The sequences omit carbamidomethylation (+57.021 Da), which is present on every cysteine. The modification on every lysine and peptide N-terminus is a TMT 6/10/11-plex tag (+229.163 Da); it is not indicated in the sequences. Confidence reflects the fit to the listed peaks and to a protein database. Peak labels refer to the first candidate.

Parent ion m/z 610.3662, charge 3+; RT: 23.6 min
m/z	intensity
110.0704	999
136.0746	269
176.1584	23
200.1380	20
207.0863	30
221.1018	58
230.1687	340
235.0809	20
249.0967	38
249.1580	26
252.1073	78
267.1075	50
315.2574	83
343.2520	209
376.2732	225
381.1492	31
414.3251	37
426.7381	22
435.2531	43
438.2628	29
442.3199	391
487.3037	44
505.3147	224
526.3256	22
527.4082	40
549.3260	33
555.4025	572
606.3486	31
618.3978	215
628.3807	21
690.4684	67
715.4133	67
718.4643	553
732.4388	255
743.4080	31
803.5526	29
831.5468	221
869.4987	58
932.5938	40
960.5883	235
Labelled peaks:
| m/z | ion |
|---|---|
| 376.27 | y1 +K |
| 505.31 | y2 +E |
| 618.40 | y3 +L |
| 732.44 | y4 +N |
| 869.50 | y5 +H |
| 435.25 | y5^2 |
| 343.25 | b1 +L |
| 442.32 | b2 +V |
| 555.40 | b3 +I |
| 718.46 | b4 +Y |
| 831.55 | b5 +L |
| 960.59 | b6 +E |
| 549.33 | b7^2 +H |
| 606.35 | b8^2 +N |
| 487.30 | y2-H2O |
| 715.41 | y4-NH3 |
| 426.74 | y5-NH3^2 |
| 315.26 | a1 |
| 414.33 | a2 |
| 527.41 | a3 |
| 690.47 | a4 |
| 803.55 | a5 |
| 932.59 | a6 |
| 249.10 | int(EH-H2O) |
| 252.11 | int(HN) |
| 267.11 | int(EH) |
| 381.15 | int(EHN) |
| 110.07 | Imm-H |
| 136.07 | Imm-Y |
| 230.17 | tag ion |
Match: LVIYLEHNLEK
Confidence in the match: low, 50%
Also possible: LVLYLEHNLEK (low, 50%)
The I/L forms fit the peaks equally well.

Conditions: Cleavage enzyme: trypsin. Fragmentation mode: HCD.